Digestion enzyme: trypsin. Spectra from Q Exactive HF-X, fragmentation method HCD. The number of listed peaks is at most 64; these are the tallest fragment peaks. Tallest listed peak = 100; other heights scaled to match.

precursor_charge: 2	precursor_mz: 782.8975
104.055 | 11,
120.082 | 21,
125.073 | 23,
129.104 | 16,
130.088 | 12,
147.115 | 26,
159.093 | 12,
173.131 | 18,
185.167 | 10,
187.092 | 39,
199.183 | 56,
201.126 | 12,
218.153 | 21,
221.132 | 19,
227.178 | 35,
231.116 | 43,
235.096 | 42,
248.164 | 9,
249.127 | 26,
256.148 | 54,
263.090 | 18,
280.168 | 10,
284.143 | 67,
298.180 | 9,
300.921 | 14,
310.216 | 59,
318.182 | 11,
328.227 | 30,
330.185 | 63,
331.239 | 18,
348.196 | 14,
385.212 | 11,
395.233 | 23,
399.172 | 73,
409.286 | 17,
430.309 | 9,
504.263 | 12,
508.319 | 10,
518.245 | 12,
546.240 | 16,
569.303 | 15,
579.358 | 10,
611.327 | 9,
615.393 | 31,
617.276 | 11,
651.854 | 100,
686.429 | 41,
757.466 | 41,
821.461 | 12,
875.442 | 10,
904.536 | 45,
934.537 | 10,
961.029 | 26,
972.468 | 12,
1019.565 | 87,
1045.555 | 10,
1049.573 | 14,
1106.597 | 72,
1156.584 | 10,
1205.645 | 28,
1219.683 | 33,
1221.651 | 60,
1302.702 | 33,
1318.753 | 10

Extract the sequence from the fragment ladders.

A precursor at m/z 782.8975 with charge 2+ means a neutral mass of 1563.780 Da.

From a start of water plus a proton (19.018), the y ions read from the C-terminal end:
y1 147.115: +128.097 = K
y2 218.153: +71.038 = A
y3 331.239: +113.086 = L/I
y4 430.309: +99.070 = V
y6 615.393: +185.084 = a gap, perhaps A + N, or G + Q
y7 686.429: +71.036 = A
y8 757.466: +71.037 = A
y9 904.536: +147.070 = F
y10 1019.565: +115.029 = D
y11 1205.645: +186.080 = W
y12 1302.702: +97.057 = P
The last y ion falls 262.09 short of MH+, which corresponds to a gap, perhaps D + F, or M + M

Result: {262.09}PWDFAA{185.084}VLAK, incomplete where a mass is shown. Leu and Ile weigh the same, so both are written L.

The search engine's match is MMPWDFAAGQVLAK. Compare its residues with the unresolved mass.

Gap 262.09 -> MM (262.081)
Gap 185.084 -> GQ (185.080)
The whole peptide comes to 1563.758 Da, against 1563.780 measured.

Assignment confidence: almost certain
Fragment ions: y12++ 651.854, y10 1019.565, int(PWD) 399.172, y9 904.536, a2 235.096, y8 757.466, y7 686.429, y12 1302.702, y6 615.393, y11 1205.645, y1 147.115, immonium F 120.082, y2 218.153, b2 263.090, y3 331.239, y1-H2O 129.104, int(PWDF) 546.240, y1-NH3 130.088, y2-NH3 201.126, immonium W 159.093, int(PWDFA) 617.276, immonium M 104.055, y4 430.309
Probably co-isolated: LITVPTVSTTIPHDVLGVWGGGK [z=3] - b2 227.178, y4 318.182, b3 328.227, y5 504.263, y12 1221.651